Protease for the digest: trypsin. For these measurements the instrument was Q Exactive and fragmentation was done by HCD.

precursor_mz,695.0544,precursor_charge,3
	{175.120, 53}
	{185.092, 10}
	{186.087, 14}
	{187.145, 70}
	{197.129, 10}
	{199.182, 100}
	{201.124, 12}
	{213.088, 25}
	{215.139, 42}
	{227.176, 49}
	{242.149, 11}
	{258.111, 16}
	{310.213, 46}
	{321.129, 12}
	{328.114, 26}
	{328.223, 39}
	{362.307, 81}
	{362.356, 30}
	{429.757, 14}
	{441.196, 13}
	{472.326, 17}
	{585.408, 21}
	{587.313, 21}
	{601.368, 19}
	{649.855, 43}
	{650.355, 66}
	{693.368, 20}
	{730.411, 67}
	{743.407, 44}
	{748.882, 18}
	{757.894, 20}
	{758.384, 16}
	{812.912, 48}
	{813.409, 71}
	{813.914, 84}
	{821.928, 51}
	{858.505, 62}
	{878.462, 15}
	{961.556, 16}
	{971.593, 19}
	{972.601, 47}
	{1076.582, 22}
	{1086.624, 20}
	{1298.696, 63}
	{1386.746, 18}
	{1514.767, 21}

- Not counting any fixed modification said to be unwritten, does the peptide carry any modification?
  None.

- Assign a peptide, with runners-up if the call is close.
  ILTIQESPDDIKEEAILR (secure, 99%)

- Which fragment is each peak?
  a2 199.18, y14-NH3++ iso1 813.91, y14-NH3++ 813.41, int LT-CO 187.15, y6 730.41, y11++ iso1 650.36, y11 1298.70, y7 858.51, y1 175.12, y14++ 821.93, b2 227.18, y14-H2O++ 812.91, b3-H2O 310.21, y11++ 649.86, int LT 215.14, b3 328.22, int PDD 328.11, int PD 213.09, y13 1514.77, y13++ 757.89, y12++ 693.37, y9 1086.62, y8 971.59, y5 601.37, y13-H2O++ 748.88, y4 472.33, int QE 258.11, y15++ 878.46, y7++ 429.76, int PDDI 441.20, int IQ 242.15, int SP 185.09, int LT-H2O 197.13

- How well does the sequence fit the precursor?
  Computed m/z 695.0476, giving +9.8 ppm error.

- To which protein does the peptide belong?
  26S proteasome non-ATPase regulatory subunit 11 (psmD11, Q54UB5), residues 26 to 43.

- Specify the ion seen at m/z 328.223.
  The peak at m/z 328.223 is assigned to b3, which represents the first 3 residues (ILT), charge 1+.